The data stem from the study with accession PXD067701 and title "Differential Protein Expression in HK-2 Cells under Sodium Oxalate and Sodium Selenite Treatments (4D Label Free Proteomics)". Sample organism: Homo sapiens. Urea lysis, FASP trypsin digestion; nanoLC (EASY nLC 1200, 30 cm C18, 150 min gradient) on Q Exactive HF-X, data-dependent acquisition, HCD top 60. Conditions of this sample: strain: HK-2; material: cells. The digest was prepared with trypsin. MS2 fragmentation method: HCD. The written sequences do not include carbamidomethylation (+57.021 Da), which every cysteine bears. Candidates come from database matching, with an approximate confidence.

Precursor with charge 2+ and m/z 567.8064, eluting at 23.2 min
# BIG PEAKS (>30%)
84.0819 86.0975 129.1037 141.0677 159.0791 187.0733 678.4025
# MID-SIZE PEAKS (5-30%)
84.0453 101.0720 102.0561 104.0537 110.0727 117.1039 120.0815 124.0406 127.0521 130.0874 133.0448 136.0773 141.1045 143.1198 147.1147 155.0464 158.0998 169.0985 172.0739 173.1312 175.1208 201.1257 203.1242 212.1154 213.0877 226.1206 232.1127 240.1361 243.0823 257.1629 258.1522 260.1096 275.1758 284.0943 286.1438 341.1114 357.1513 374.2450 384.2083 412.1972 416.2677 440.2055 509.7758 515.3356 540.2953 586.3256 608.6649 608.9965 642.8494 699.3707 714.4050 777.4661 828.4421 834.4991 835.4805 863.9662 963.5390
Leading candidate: GNEGVYVAAVR - very high, 99%
Modifications: none
Molecular formula: C49H79N15O16
Calculated monoisotopic mass: 1133.5829 Da
Matched intensity: 28%
Backbone bonds with an ion: 7 of 10
Termini: one end was not made by the enzyme
Peaks accounted for: {"84.0453": "imm E-H2O", "102.0561": "imm E", "136.0773": "imm Y", "155.0464": "b(2)-NH3", "172.0739": "b(2)", "175.1208": "y(1)", "257.1629": "y(2)-NH3", "284.0943": "b(3)-NH3", "286.1438": "int(EGV)", "341.1114": "b(4)-NH3", "416.2677": "y(4)", "515.3356": "y(5)", "678.4025": "y(6)", "777.4661": "y(7)", "834.4991": "y(8)", "963.5390": "y(9)"}